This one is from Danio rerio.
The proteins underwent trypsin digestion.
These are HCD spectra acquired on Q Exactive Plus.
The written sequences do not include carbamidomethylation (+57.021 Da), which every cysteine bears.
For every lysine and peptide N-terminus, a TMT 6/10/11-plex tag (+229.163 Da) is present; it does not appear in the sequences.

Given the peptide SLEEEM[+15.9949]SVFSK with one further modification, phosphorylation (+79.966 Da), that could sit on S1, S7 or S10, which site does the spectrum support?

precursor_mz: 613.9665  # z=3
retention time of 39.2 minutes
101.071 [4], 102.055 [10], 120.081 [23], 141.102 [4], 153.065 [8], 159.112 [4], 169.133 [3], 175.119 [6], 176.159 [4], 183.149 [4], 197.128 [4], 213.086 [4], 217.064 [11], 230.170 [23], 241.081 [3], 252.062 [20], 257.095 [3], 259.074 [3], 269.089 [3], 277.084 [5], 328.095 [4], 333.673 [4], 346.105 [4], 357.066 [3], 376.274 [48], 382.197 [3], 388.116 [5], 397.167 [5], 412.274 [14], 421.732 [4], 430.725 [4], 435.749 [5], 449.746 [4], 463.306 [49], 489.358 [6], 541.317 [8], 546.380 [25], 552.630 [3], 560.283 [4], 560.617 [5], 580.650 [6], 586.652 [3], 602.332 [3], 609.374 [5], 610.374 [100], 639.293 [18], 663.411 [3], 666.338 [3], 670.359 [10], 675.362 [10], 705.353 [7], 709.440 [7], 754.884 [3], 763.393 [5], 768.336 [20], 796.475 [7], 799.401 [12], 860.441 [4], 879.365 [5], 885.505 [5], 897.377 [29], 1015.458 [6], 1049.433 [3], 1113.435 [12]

The evidence from b3 at 639.293, b4 at 768.336 and b5 at 897.377 fits S1 and not S7. Take y2 at 463.306, y3 at 610.374 and b5 at 897.377: this evidence fits S1 and not S10. The site turns out to be S1: S[+79.9663]LEEEM[+15.9949]SVFSK.

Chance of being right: 99%
Identified fragments: y3 (610.374) | y2 (463.306) | y1 (376.274) | b5 (897.377) | Imm-F (120.081) | whole tag (230.170) | b4 (768.336) | b3 (639.293) | b2-H3PO4 (412.274) | b7-H2O (1113.435) | b5-H3PO4 (799.401) | b4-H3PO4 (670.359) | Imm-E (102.055) | b3-H3PO4 (541.317) | y5 (796.475) | y4 (709.440) | b1 (397.167) | int(EM[+15.9949]) (277.084) | b5-H2O (879.365) | int(EM[+15.9949]-H2O) (259.074)